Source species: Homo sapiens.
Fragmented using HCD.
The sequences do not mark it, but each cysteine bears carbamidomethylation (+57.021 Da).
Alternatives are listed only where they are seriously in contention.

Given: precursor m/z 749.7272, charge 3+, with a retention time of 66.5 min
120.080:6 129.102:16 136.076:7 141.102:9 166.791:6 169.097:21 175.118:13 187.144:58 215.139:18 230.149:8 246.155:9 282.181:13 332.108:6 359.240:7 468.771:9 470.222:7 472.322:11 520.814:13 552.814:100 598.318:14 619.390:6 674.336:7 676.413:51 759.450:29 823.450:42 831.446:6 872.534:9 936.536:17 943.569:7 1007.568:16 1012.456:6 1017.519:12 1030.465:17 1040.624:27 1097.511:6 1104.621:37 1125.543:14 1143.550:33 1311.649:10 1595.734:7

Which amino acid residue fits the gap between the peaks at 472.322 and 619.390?
A difference of 147.068 is observed; it matches phenylalanine (F), residue mass 147.068.

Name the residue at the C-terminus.
Residue: arginine (R).

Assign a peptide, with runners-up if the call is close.
TLDDTKPDGSLPAIM[+15.9949]GFILAR
Certainty: 99%
Next best: none found

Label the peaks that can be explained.
imm(F) = 120.080, internal PA-CO = 141.102, internal PA = 169.097, y1 = 175.118, a2 = 187.144, b2 = 215.139, internal TK = 230.149, y2 = 246.155, internal LPA = 282.181, internal DDT = 332.108, y3 = 359.240, y8++ = 468.771, internal PDGSL = 470.222, y4 = 472.322, y10-CH4SO++ = 520.814, y10++ = 552.814, y5 = 619.390, b6 = 674.336, y6 = 676.413, y7-CH4SO = 759.450, y7 = 823.450, y8-CH4SO = 872.534, y8 = 936.536, y9-CH4SO = 943.569, y9 = 1007.568, b10-H2O = 1012.456, b10 = 1030.465, y10-CH4SO = 1040.624, y10 = 1104.621, b11-H2O = 1125.543, b11 = 1143.550, b13 = 1311.649

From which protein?
Amine oxidase [flavin-containing] A (MAOA, P21397), residues 336 to 356.

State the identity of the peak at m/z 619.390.
The ion at m/z 619.390 is y5, corresponding to the last 5 residues (FILAR), charge 1+.